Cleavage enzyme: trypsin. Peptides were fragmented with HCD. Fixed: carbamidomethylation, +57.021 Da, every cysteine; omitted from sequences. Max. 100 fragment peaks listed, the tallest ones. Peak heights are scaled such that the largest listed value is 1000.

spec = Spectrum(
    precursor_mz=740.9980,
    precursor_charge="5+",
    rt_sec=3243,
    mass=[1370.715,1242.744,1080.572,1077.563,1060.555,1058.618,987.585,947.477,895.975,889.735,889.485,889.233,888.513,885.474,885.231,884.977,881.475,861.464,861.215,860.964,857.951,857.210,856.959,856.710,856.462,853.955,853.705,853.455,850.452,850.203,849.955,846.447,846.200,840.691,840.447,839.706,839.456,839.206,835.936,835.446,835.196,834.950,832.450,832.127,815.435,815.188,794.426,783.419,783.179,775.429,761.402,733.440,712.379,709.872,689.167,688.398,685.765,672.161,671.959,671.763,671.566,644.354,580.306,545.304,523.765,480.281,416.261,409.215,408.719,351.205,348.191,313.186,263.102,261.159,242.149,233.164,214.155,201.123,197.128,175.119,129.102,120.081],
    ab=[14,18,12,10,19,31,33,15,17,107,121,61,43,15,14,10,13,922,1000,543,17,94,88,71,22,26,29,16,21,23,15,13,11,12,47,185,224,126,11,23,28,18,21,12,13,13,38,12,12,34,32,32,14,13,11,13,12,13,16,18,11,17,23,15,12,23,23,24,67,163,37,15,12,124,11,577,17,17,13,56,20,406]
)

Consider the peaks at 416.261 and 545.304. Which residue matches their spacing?
The peaks are 129.043 apart, matching glutamate (E) with residue mass 129.043.

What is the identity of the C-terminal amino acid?
R (arginine).

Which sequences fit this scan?
FISPQLRMSFIVFSTRGTTLMKLTEDREQIR (prob. 0.99)

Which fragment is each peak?
120.081	immonium F
175.119	y1
233.164	a2
261.159	b2
348.191	b3
351.205	y5^2
408.719	y6^2
416.261	y3
523.765	y8^2
545.304	y4
580.306	y9^2
644.354	y10^2
671.566	y28^5
671.763	y28^5 iso1
671.959	y28^5 iso2
672.161	y28^5 iso3
709.872	y11^2
712.379	y18^3
761.402	y19^3
794.426	y20^3
832.127	y21^3
895.975	y15^2
1060.555	b9